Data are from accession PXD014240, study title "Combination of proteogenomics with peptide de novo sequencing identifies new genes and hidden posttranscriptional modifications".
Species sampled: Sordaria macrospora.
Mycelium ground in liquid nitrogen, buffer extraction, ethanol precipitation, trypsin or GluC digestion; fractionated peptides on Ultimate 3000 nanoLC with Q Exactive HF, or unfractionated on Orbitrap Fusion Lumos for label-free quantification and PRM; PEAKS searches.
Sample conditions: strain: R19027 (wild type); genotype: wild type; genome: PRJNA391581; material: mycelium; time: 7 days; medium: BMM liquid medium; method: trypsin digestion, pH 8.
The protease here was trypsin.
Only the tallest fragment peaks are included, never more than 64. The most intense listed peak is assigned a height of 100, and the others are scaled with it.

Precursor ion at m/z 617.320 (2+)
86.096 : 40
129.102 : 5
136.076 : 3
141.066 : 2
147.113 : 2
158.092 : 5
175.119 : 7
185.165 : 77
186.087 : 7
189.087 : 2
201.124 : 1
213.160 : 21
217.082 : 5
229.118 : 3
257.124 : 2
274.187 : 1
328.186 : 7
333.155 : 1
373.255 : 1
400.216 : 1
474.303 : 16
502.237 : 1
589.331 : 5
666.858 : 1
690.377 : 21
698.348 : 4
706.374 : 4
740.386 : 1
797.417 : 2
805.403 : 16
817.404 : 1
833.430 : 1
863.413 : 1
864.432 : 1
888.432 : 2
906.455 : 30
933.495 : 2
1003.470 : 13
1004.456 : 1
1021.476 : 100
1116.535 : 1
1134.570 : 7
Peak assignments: 86.096 = imm(L/I) | 158.092 = y1-NH3 | 175.119 = y1 | 185.165 = a2 | 189.087 = int(DT-CO) | 201.124 = int(TV) | 213.160 = b2 | 217.082 = int(DT) | 229.118 = int(ID) | 274.187 = y2 | 328.186 = b3 | 373.255 = y3 | 474.303 = y4 | 502.237 = y9-H2O++ | 589.331 = y5 | 690.377 = y6 | 805.403 = y7 | 888.432 = y8-H2O | 906.455 = y8 | 1003.470 = y9-H2O | 1004.456 = y9-NH3 | 1021.476 = y9 | 1134.570 = y10
Proposed sequence: VIDTDTDTVVR
Confidence in the match: near certain, 99%
Other candidates: none
PTMs: none
Molecular formula: C51H88N14O21
Intensity explained: 90%
Cleavages seen: 10 of 10
Protein match: Ras-like GTP-binding protein (SMACR_00945, A0A8S8ZUN2)
Location: 49-59
Organism: Sordaria macrospora